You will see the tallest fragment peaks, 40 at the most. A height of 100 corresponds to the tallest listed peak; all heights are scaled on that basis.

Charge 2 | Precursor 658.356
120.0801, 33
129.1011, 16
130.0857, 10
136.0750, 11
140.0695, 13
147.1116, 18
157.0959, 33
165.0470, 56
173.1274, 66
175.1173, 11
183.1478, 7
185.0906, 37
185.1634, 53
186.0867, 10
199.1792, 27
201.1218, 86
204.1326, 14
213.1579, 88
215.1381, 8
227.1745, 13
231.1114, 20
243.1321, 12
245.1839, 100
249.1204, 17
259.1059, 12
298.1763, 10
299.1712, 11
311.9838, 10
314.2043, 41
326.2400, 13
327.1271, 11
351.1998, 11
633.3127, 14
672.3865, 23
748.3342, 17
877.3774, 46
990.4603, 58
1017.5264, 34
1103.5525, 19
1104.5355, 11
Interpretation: VLILEDEESIR
Posterior probability: 99%
Mods: none
Chemical formula: C57H98N14O21
Theoretical neutral mass: 1314.7031 Da
Bond coverage: 6 of 10
Observed mass: 1314.697 Da
Order taken from the database: V1-L2, E7-I10
Ion assignments: 175.1173 [y1]; 185.1634 [a2]; 213.1579 [b2]; 326.2400 [b3]; 633.3127 [y5]; 748.3342 [y6]; 877.3774 [y7]; 990.4603 [y8]; 1103.5525 [y9]

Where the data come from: Proteins were cut into peptides with trypsin. The mass spectrometer used for acquisition was Q Exactive. Processing: isotope clusters collapsed and converted to charge 1; other peaks left as measured.